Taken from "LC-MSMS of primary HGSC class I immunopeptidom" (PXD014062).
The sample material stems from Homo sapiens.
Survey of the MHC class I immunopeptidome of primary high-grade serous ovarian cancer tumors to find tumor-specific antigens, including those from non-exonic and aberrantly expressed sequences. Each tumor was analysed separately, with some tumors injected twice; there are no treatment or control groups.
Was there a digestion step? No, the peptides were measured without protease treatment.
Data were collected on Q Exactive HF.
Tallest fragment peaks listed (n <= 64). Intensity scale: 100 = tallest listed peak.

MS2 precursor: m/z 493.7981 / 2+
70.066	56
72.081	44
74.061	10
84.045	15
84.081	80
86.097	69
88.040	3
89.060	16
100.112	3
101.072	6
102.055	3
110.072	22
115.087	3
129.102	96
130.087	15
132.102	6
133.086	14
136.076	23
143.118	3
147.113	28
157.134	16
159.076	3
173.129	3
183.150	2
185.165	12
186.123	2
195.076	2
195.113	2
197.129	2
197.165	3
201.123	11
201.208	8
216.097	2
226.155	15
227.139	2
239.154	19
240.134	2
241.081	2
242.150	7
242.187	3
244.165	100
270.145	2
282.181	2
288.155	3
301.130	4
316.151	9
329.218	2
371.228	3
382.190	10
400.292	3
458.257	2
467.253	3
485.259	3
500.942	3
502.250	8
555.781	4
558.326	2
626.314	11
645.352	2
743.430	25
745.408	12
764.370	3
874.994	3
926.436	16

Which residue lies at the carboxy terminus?
It is lysine (K).

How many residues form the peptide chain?
Number of residues: 9.

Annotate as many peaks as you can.
y1 (147.11); y2 (244.17); y4 (458.26); y7 (745.41); b2 (242.19); b3 (329.22); b7 (743.43); y1-H2O (129.10); y1-NH3 (130.09); y2-H2O (226.16); y2-NH3 (227.14); int. LS-CO (173.13); int. LS (201.12); int. SVT-H2O (270.15); int. SVT (288.16); int. TVD (316.15); immonium P (70.07); immonium V (72.08); immonium T (74.06); immonium K-NH3 (84.08); immonium L/I (86.10); immonium D (88.04)

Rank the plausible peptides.
KLSVTVDPK
Reliability: 99%
Competing matches: none found

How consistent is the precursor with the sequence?
Calculated m/z: 493.7977; error: +0.9 ppm.

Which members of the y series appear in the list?
y1, y2, y4 and y7.

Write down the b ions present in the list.
b2, b3 and b7.

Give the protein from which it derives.
Vigilin (HDLBP, Q00341), residues 1054 to 1062.